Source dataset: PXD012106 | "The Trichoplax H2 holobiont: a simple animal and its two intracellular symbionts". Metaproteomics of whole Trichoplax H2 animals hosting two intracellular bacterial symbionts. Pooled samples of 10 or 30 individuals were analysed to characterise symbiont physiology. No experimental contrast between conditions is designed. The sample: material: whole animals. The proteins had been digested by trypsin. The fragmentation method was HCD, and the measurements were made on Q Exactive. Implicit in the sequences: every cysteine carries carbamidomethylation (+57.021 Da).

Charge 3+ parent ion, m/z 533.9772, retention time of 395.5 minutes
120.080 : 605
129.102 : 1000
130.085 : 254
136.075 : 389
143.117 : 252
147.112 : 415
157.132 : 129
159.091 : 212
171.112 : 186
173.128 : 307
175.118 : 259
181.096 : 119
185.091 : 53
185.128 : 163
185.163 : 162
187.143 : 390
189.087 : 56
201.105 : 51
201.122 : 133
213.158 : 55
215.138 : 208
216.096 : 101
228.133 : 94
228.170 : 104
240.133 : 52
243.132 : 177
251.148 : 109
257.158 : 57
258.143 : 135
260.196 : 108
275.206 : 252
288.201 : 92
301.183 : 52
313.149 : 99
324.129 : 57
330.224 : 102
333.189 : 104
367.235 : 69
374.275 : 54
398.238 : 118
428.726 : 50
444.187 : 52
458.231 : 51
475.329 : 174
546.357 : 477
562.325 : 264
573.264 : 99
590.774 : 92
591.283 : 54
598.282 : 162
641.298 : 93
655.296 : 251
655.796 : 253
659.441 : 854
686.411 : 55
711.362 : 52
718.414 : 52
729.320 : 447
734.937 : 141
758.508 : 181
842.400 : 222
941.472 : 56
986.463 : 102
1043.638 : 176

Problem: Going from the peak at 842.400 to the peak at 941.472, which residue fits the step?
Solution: The observed gap, 99.072, agrees with the residue mass of valine (V), 99.068.

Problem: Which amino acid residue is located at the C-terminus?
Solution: Lysine, K.

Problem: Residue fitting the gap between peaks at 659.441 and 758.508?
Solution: The residue matching the gap of 99.067 is valine (V), residue mass 99.068.

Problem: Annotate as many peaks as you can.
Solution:
129.10	y1-H2O
130.09	y1-NH3
147.11	y1
201.11	a2
216.10	int SAG
228.13	int GIG
275.21	y2
313.15	int PSAG
330.22	y6^2
374.28	y3
444.19	b5
546.36	y5
659.44	y6
686.41	y14^2
729.32	b8
734.94	y15^2
758.51	y7
842.40	b9
941.47	b10
1043.64	y10

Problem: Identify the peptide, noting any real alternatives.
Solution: MPSAGIGDLVLATVKK
Confidence: 0.99
Alternative assignments: n/a